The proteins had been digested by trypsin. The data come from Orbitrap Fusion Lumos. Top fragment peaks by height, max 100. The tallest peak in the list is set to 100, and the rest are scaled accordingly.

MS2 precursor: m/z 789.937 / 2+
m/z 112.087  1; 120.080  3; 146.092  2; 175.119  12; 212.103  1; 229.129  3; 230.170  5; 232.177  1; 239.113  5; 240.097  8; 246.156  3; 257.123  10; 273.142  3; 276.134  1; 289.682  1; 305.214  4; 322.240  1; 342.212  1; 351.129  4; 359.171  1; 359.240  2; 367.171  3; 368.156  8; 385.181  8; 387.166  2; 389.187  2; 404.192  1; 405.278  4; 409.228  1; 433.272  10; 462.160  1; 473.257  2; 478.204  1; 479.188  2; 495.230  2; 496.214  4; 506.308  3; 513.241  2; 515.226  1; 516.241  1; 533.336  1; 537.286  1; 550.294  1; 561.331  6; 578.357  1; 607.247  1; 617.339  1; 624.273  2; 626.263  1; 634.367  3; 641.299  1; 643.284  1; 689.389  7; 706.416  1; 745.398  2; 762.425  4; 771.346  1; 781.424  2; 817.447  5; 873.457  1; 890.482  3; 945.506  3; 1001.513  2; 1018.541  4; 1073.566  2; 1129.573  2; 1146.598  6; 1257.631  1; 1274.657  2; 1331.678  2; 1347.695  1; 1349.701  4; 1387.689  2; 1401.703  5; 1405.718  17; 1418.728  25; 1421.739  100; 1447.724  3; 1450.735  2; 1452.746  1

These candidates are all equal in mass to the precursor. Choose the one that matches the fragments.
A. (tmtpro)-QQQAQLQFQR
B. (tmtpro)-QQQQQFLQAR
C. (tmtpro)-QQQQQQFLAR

Choose C, (tmtpro)-QQQQQQFLAR.

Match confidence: 99%
Peak identities:
112.09 imm. R-NH3
120.08 imm. F
175.12 y1
229.13 y2-NH3
246.16 y2
305.21 whole tag
342.21 y3-NH3
359.24 y3
385.18 int(QQQ)
404.19 int(QQF)
405.28 a1
433.27 b1
506.31 y4
513.24 int(QQQQ)
533.34 a2
561.33 b2
617.34 y5-NH3
634.37 y5
689.39 b3
745.40 y6-NH3
762.43 y6
781.42 precursor-NH3 2+
817.45 b4
873.46 y7-NH3
890.48 y7
945.51 b5
1001.51 y8-NH3
1018.54 y8
1073.57 b6
1129.57 y9-NH3
1146.60 y9